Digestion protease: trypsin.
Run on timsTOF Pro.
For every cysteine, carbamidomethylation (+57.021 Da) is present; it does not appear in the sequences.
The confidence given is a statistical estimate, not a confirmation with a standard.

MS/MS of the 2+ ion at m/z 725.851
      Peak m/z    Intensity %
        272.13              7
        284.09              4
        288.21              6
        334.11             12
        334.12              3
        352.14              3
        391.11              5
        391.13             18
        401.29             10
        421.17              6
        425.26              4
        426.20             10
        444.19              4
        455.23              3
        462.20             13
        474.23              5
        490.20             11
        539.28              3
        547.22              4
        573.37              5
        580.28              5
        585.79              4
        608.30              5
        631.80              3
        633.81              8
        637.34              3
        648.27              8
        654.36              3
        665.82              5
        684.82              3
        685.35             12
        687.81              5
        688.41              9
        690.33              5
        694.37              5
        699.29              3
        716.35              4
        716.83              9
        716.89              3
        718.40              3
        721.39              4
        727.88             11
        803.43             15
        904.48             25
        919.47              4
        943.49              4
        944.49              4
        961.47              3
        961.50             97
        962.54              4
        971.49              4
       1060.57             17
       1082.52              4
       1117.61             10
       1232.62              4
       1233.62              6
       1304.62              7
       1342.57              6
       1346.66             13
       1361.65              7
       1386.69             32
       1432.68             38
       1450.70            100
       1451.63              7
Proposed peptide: AM[+15.9949]DGVGTDDATLIR
Estimated probability: 99%
Bonds covered: 10 of 13 | Observed mass: 1449.687 Da
Explained peaks: {"272.13": "int DGV", "334.11": "b3", "391.13": "b4", "401.29": "y3", "462.20": "a5", "490.20": "b5", "547.22": "b6", "573.37": "y5", "608.30": "y12-NH3²⁺", "648.27": "b7", "688.41": "y6", "690.33": "y13²⁺", "699.29": "b8-CH4SO", "803.43": "y7", "904.48": "y8", "943.49": "y9-H2O", "944.49": "y9-H2O 13C", "961.50": "y9", "1060.57": "y10", "1232.62": "y12", "1233.62": "y12 13C", "1361.65": "y13-H2O", "1450.70": "precursor"}